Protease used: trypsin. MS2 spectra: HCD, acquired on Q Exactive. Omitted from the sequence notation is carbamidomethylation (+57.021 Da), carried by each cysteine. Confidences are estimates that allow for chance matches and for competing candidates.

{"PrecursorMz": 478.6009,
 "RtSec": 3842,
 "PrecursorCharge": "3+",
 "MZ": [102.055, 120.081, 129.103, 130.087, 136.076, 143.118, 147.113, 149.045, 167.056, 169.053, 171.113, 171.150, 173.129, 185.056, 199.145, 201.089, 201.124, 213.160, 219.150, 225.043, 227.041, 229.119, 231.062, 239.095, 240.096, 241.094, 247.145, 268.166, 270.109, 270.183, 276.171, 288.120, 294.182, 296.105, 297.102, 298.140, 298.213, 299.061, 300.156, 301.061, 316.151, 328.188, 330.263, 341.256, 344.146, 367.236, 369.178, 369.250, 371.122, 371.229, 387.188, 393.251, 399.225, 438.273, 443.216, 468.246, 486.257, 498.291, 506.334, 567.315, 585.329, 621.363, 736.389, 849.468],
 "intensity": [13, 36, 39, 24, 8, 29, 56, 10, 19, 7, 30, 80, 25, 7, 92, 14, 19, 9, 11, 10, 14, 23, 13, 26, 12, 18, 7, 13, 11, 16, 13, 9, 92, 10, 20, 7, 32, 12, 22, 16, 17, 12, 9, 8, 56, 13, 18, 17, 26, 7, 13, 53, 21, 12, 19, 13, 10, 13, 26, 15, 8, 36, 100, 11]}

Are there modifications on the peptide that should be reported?
None to report.

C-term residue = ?
Lysine, written K.

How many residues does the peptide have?
Residue count: 13.

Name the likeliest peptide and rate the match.
VVVAESLDDIVFK (confident)

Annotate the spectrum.
102.055 Imm-E, 120.081 Imm-F, 129.103 y1-H2O, 130.087 y1-NH3, 143.118 internal VA-CO, 147.113 y1, 171.113 internal VA, 171.150 a2, 173.129 internal SL-CO, 199.145 b2, 201.089 internal AE, 201.124 internal SL, 213.160 internal IV, 219.150 internal VF-CO, 229.119 internal LD, 231.062 internal DD, 247.145 internal VF, 270.109 internal AES-H2O, 270.183 internal VVA, 276.171 y2-H2O, 288.120 internal AES, 294.182 y2, 298.140 internal SLD-H2O, 298.213 b3, 300.156 internal VAE, 316.151 internal SLD, 328.188 internal DIV, 341.256 a4, 344.146 internal LDD, 369.250 b4, 387.188 internal VAES, 393.251 y3, 399.225 internal VVAE, 443.216 internal DDIV, 498.291 b5, 506.334 y4, 567.315 b6-H2O, 585.329 b6, 621.363 y5, 736.389 y6, 849.468 y7

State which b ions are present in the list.
b2, b3, b4, b5 and b6.

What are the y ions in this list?
y1, y2, y3, y4, y5, y6 and y7.